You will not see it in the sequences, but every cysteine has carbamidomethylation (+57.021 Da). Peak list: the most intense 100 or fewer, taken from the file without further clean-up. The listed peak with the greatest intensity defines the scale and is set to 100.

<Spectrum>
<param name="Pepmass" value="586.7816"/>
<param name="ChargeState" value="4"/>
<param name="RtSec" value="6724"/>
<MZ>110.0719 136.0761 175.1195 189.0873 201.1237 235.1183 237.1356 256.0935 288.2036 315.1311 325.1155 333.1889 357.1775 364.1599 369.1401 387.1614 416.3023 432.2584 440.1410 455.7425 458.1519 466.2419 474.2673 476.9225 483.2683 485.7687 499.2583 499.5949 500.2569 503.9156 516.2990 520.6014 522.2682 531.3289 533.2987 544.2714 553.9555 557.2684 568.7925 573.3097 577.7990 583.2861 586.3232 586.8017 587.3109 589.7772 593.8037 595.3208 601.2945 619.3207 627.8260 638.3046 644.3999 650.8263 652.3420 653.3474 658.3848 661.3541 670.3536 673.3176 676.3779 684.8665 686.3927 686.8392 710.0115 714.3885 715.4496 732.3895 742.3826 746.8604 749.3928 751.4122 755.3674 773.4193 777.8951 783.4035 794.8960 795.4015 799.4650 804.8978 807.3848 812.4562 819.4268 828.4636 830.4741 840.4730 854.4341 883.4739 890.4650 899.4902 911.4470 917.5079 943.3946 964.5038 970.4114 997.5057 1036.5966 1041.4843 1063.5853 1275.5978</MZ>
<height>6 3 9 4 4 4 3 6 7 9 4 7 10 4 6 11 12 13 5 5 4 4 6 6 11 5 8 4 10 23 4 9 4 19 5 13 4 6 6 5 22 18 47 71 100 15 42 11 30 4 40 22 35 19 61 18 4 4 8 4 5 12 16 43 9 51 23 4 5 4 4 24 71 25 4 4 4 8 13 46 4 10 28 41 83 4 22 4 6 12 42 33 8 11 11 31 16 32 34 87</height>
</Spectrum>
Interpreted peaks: 175.12 (y1), 288.20 (y2), 544.27 (y9²⁺), 593.80 (y10²⁺), 686.84 (y12²⁺), 755.37 (y13²⁺), 503.92 (y13³⁺), 804.90 (y14²⁺), 854.43 (y15²⁺), 710.01 (y19³⁺), 746.86 (y13-NH3²⁺), 256.09 (b3-H2O), 189.09 (a2), 357.18 (int. ENL), 110.07 (immonium H)
ID: DTGSEFVVHADVPGMDRENLR
Probability: 0.90
Theoretical neutral mass: 2343.0914 Da | Explained intensity: 18% | Cleavages seen: 9 of 20 | Protein: Heat shock protein 28 (BN1205_033900, B9PSE4) | Residues: 176-196 | Taxon: Toxoplasma gondii | Observed mass: 2343.097 Da | Residues whose order the peaks leave open: D1-T2, G3-F6, A10-D11, P13-N19

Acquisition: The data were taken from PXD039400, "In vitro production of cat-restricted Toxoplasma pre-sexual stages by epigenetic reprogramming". The study covers Homo sapiens and Toxoplasma gondii RH. Recorded for this sample: strain: RH AP2XII-1 mAID / AP2XI-2 mAID; material: infected human foreskin fibroblast cells; genotype: AP2XII-1 and AP2XI-2 conditional double knockdown (auxin-inducible degron); treatment: indole-3-acetic acid (AP2 depletion); time: 48 h; medium: DMEM with 10% fetal bovine serum. Protein digestion was performed with trypsin. Instrument used: Q Exactive HF.